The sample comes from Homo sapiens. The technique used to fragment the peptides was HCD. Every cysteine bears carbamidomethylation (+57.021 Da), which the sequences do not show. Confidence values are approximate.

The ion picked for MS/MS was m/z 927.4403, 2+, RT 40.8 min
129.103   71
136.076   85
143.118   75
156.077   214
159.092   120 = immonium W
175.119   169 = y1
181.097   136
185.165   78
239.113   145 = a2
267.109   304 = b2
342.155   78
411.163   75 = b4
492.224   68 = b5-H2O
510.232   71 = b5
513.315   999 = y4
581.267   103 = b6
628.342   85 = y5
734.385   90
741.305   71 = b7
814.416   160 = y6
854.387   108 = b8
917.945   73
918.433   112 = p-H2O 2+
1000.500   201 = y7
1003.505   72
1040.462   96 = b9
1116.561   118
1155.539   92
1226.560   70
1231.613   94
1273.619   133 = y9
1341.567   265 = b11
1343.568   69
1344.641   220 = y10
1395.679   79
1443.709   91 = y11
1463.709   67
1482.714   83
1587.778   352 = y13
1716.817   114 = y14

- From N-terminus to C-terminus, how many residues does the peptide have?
  15 residues.

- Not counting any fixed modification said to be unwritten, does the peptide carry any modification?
  No, none.

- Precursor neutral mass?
  1852.866 Da, where the mass equals 2 times (m/z − 1.00728).

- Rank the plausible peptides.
  HEGSVACLWWDPIQR
Match confidence: 0.99
Close rivals: nothing close

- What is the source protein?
  WD repeat and FYVE domain-containing protein 1 (WDFY1, Q8IWB7), residues 198 to 212.

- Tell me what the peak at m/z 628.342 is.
  The m/z 628.342 peak is y5, meaning the last 5 residues (DPIQR), charge 1+.